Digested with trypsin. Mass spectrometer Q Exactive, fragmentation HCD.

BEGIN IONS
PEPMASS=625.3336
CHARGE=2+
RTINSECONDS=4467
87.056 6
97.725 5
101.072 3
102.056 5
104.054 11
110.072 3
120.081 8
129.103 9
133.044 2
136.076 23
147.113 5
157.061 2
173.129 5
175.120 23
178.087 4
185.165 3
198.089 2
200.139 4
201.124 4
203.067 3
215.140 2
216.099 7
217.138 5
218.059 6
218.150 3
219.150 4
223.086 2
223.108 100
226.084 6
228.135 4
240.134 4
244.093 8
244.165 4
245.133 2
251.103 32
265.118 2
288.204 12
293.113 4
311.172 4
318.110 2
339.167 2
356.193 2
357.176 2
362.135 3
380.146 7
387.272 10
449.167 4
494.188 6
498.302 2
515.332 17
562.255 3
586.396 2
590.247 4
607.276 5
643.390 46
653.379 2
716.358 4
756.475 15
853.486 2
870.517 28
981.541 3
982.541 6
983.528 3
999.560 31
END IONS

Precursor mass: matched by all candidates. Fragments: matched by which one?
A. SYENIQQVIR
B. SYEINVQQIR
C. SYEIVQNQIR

Answer: A
The counts of b and y ions that match are 12 for A, 8 for B and 6 for C.

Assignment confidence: 0.99
What each peak is:
175.120	y1+
288.204	y2+
387.272	y3+
515.332	y4+
643.390	y5+
756.475	y6+
870.517	y7+
999.560	y8+
251.103	b2+
380.146	b3+
494.188	b4+
607.276	b5+
498.302	y4-NH3+
853.486	y7-NH3+
981.541	y8-H2O+
982.541	y8-NH3+
362.135	b3-H2O+
590.247	b5-NH3+
223.108	a2+
200.139	NI-CO internal
216.099	EN-CO internal
226.084	EN-H2O internal
228.135	NI internal
244.093	EN internal
265.118	YE-CO internal
293.113	YE internal
339.167	ENI-H2O internal
356.193	NIQ internal
357.176	ENI internal
87.056	N immonium
101.072	Q immonium
102.056	E immonium
136.076	Y immonium